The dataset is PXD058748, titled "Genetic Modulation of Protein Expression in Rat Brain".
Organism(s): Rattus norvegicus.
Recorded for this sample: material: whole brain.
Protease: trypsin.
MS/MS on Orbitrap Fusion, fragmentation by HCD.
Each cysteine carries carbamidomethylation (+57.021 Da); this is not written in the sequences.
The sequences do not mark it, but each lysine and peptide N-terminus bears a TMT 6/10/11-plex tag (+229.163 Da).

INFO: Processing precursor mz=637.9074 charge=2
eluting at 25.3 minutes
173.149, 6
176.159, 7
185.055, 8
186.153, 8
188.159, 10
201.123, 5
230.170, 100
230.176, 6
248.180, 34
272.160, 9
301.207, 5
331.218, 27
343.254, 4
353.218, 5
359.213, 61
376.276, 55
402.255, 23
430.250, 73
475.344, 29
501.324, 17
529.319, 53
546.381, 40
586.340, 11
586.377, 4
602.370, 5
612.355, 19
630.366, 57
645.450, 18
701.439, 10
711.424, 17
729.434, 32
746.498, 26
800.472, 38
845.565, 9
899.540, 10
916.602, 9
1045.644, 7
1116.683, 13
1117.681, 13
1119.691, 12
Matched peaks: [(376.28, "y1"), (475.34, "y2"), (546.38, "y3"), (645.45, "y4"), (746.50, "y5"), (845.57, "y6"), (916.60, "y7"), (359.21, "b1"), (430.25, "b2"), (529.32, "b3"), (630.37, "b4"), (729.43, "b5"), (800.47, "b6"), (899.54, "b7"), (612.36, "b4-H2O"), (711.42, "b5-H2O"), (331.22, "a1"), (402.26, "a2"), (501.32, "a3"), (602.37, "a4"), (701.44, "a5"), (201.12, "internal VT"), (272.16, "internal AVT"), (230.17, "whole tag")]
Candidates, best first:
1. EAVTVAVK [almost certain, 99%]
PTMs: only the fixed ones; Formula: C52[13C]8H105N11[15N]2O16; Calculated monoisotopic mass: 1273.8011 Da; Measured neutral mass: 1273.800 Da